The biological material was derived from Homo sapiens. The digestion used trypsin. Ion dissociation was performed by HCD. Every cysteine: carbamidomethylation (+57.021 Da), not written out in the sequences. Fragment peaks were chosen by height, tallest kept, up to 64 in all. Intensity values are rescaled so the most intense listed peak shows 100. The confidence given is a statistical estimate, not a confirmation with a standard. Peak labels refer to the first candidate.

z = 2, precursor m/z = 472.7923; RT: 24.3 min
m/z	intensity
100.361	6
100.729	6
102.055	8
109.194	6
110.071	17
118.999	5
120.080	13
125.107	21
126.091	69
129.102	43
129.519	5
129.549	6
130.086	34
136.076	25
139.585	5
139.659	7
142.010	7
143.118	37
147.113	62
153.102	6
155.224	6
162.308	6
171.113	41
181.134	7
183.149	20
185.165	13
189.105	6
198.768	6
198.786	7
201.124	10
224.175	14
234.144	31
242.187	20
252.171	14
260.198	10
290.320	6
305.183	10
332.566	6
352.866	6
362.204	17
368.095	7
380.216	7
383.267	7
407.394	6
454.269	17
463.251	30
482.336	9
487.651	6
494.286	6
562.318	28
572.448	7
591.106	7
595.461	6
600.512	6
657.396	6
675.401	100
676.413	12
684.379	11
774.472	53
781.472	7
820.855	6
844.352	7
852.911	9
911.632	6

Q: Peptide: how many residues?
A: 9 residues long.

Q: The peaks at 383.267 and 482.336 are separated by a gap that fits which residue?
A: The match is valine (V): gap 99.069, residue mass 99.068.

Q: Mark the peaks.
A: 147.113 y(1) +K, 234.144 y(2) +S, 305.183 y(3) +A, 362.204 y(4) +G, 463.251 y(5) +T, 562.318 y(6) +V, 675.401 y(7) +I, 774.472 y(8) +V, 171.113 b(1) +(+42.01)-K, 383.267 b(3) +VI, 482.336 b(4) +V, 129.102 y(1)-H2O, 130.086 y(1)-NH3, 657.396 y(7)-H2O, 252.171 b(2)-H2O, 143.118 a(1), 242.187 a(2), 201.124 int(VT)

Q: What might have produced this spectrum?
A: (+42.01)-KVIVTGASK
Conf.: 99%